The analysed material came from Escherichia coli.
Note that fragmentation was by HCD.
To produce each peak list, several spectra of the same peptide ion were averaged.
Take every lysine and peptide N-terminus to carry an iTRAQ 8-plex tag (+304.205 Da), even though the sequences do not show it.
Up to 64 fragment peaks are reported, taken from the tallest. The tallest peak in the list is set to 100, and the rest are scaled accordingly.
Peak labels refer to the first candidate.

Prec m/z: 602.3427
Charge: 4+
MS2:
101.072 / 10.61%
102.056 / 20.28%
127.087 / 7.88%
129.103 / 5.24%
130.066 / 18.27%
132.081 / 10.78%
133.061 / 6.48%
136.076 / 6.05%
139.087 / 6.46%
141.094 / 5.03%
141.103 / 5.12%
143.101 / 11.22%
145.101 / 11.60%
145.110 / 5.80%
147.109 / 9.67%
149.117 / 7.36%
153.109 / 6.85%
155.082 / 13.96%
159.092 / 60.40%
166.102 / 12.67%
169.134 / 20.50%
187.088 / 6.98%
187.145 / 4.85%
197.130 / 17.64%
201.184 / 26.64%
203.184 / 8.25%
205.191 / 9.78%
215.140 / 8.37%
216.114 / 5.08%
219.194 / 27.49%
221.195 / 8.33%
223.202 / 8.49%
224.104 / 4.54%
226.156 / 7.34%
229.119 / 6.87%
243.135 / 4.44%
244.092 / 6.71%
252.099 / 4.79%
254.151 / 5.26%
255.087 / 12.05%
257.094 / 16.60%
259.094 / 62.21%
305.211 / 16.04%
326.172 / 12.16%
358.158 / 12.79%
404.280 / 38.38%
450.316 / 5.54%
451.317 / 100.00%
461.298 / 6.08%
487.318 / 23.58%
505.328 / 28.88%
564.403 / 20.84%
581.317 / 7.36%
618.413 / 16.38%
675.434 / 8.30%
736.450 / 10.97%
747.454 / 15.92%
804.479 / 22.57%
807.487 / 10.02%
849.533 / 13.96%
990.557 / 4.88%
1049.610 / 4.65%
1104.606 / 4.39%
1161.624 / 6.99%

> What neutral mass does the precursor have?
That works out to 2405.342 Da: (m/z − 1.00728) × 4.

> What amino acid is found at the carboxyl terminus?
It is lysine (K).

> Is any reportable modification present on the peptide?
No modification to report.

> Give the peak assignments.
y1 (451.317); y2 (564.403); y4 (807.487); y6 (1049.610); b1 (404.280); b2 (505.328); b3 (618.413); b4 (747.454); b5 (804.479); b6 (990.557); b7 (1104.606); b8 (1161.624); y3-NH3 (675.434); b2-H2O (487.318); int. GP-CO (127.087); int. GP (155.082); int. PV-CO (169.134); int. TI-CO (187.145); int. PV (197.130); int. TI (215.140); int. VE (229.119); int. IE (243.135); int. DQ (244.092); int. GPV (254.151); int. PVE (326.172); int. EID (358.158); immonium Q (101.072); immonium E (102.056); immonium W (159.092); cleaved tag (305.211)

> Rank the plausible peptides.
VTIEGWNGPVEIDQIK - 99%

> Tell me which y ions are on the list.
y1, y2, y4 and y6.

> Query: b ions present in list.
b1, b2, b3, b4, b5, b6, b7 and b8.

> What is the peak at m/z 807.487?
m/z 807.487 is identified as y4, representing the last 4 residues (DQIK), charge 1+.

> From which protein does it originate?
Uracil phosphoribosyltransferase (upp, P0A8F0), residues 52 to 67.